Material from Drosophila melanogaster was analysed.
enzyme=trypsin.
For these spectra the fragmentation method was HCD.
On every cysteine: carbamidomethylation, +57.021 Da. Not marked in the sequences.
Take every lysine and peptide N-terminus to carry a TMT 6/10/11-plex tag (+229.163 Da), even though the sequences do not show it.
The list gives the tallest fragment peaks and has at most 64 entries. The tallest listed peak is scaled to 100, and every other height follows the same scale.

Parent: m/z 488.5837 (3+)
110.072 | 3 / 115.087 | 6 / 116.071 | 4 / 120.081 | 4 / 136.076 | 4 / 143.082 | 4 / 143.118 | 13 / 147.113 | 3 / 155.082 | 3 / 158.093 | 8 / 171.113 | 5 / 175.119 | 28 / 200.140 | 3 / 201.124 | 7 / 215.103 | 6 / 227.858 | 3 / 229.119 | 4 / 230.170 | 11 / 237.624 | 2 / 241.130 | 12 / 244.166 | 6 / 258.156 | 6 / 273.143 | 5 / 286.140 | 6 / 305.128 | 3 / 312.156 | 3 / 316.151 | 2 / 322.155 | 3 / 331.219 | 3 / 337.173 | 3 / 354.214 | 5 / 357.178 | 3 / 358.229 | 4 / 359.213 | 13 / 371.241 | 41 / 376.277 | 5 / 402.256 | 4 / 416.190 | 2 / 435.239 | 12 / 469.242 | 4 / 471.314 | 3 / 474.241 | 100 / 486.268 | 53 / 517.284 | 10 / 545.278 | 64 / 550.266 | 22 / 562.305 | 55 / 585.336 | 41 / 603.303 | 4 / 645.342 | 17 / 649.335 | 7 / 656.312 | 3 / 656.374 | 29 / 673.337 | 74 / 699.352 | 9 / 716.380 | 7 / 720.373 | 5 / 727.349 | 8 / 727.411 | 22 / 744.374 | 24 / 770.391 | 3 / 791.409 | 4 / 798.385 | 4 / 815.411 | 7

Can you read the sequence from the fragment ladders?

The precursor appears at m/z 488.5837 with charge 3+; its neutral mass is 1462.729 Da.

The y ladder begins at 19.018 (water plus a proton) and is read from the C-terminus:
y1 175.119: +156.101 = R
y2 322.155: +147.036 = M(+15.99)
y3 435.239: +113.084 = L/I
y4 550.266: +115.027 = D
y5 649.335: +99.069 = V
y6 720.373: +71.038 = A
y7 791.409: +71.036 = A
The last y ion falls 672.33 short of MH+, which corresponds to residues not identified by this step

b ions: N-terminus first, starting mass one proton (1.007):
b1 359.213: +358.206 = E with the terminal +229.16
b2 474.241: +115.028 = D
b3 545.278: +71.037 = A
b4 673.337: +128.059 = Q
b5 744.374: +71.037 = A
b6 815.411: +71.037 = A

Match: EDAQAAVDLM[+15.9949]R, calculated mass 1462.729 Da. Caveat: nothing in these steps tells L from I.

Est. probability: 99%
Marked peaks: 115.087 AA-CO internal | 143.082 AA internal | 143.118 AV-CO internal | 158.093 y(1)-NH3 | 171.113 AV internal | 175.119 y(1) | 201.124 DL-CO internal | 215.103 VD internal | 229.119 DL internal | 230.170 cleaved tag | 258.156 y(2)-CH4SO | 286.140 AVD internal | 305.128 y(2)-NH3 | 322.155 y(2) | 331.219 a(1) | 357.178 AAVD internal | 359.213 b(1) | 371.241 y(3)-CH4SO | 435.239 y(3) | 474.241 b(2) | 486.268 y(4)-CH4SO | 517.284 a(3) | 545.278 b(3) | 550.266 y(4) | 585.336 y(5)-CH4SO | 645.342 a(4) | 649.335 y(5) | 656.312 b(4)-NH3 | 656.374 y(6)-CH4SO | 673.337 b(4) | 716.380 a(5) | 720.373 y(6) | 727.349 b(5)-NH3 | 727.411 y(7)-CH4SO | 744.374 b(5) | 791.409 y(7) | 798.385 b(6)-NH3 | 815.411 b(6)